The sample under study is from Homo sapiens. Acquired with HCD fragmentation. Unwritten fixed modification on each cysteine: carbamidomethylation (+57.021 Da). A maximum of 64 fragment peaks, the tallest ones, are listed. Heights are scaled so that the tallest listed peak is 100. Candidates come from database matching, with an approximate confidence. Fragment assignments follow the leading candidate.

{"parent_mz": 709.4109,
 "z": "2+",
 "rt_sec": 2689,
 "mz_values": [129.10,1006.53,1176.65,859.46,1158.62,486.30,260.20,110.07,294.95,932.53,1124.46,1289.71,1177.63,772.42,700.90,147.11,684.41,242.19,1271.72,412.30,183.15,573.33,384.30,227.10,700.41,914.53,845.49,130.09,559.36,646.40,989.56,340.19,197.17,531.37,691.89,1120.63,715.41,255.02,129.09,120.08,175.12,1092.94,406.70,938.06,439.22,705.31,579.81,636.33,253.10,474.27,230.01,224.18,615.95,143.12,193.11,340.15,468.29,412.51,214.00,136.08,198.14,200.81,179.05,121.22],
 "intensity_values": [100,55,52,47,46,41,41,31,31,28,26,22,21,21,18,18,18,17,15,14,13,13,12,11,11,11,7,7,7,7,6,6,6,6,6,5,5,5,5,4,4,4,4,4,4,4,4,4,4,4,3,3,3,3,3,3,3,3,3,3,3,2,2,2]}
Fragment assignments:
* 129.10 = y1-H2O
* 1006.53 = y10
* 1176.65 = y12
* 859.46 = y9
* 1158.62 = b12
* 486.30 = y4
* 260.20 = y2
* 932.53 = b10
* 1289.71 = y13
* 772.42 = y8
* 700.90 = prec-NH3++
* 147.11 = y1
* 242.19 = b2
* 412.30 = b4
* 573.33 = y5
* 384.30 = a4
* 227.10 = internal-PE
* 700.41 = prec-H2O++
* 845.49 = b9
* 130.09 = y1-NH3
* 559.36 = b5
* 646.40 = b6
* 340.19 = internal-PEL
* 531.37 = a5
* 715.41 = y7
* 120.08 = imm. F
* 579.81 = b12++
* 224.18 = b2-H2O
* 468.29 = y4-H2O
Match: KLGLFSGAASPELK
Confidence: 99%
Modifications: none
Elemental formula: C65H108N16O19
Calculated mass: 1416.7977 Da
Source protein: Zinc finger and BTB domain-containing protein 39 (ZBTB39, O15060)
Location: 439-452
Residues the ladder does not order: G3-L4, P11-E12